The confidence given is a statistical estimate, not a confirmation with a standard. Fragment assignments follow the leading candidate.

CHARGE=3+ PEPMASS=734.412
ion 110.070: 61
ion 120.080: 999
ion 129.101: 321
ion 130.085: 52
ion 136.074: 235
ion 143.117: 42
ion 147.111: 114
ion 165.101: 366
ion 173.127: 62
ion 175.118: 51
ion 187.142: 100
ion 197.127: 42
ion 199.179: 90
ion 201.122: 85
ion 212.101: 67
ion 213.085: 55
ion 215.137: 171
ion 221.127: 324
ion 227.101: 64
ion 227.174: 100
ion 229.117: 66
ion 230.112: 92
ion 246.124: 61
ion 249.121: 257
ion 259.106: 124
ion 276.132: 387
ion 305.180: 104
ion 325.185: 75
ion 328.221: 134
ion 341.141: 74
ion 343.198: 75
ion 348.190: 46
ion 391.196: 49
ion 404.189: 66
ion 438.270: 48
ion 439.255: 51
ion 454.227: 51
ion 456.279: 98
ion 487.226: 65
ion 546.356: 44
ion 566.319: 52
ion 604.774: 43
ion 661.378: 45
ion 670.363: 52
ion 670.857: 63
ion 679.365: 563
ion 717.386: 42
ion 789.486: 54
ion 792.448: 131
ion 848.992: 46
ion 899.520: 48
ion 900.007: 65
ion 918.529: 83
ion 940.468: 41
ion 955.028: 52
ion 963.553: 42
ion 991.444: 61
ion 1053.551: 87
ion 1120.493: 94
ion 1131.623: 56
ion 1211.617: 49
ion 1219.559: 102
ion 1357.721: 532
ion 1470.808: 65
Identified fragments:
120.08 → imm(F)
129.10 → y1-H2O
130.09 → y1-NH3
147.11 → y1
187.14 → int. TI-CO
197.13 → int. TI-H2O
199.18 → int. IL-CO
201.12 → y2-NH3
212.10 → int. QT-H2O
215.14 → int. TI
227.10 → int. PE
227.17 → int. IL
229.12 → int. VE
230.11 → int. QT
259.11 → b2-NH3
276.13 → b2
305.18 → y3
325.19 → int. QTI-H2O
328.22 → int. TIL
341.14 → int. PEN
343.20 → int. QTI
404.19 → b3
454.23 → int. LPEN
456.28 → int. QTIL
487.23 → b4-H2O
546.36 → y5
566.32 → y10²⁺
661.38 → y6
670.36 → y12-H2O²⁺
670.86 → y12-NH3²⁺
679.37 → y12²⁺
789.49 → y7
792.45 → y14²⁺
848.99 → y15²⁺
899.52 → y16²⁺
918.53 → y8
955.03 → y17-NH3²⁺
963.55 → y17²⁺
1053.55 → b9-NH3
1131.62 → y10
1357.72 → y12
1470.81 → y13
Likeliest peptide: FQQTILLPENVEKDKISAK (confident)
PTMs: none
Matched intensity: 72%
Cleavages seen: 13 of 18
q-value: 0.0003

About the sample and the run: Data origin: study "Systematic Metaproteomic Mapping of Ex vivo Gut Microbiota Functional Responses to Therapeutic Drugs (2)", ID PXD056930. Recorded for this sample: organism: human gut metagenome; material: feces (ex vivo cultured gut microbiota). The proteins had been digested by trypsin. These are HCD spectra acquired on Orbitrap Exploris 480.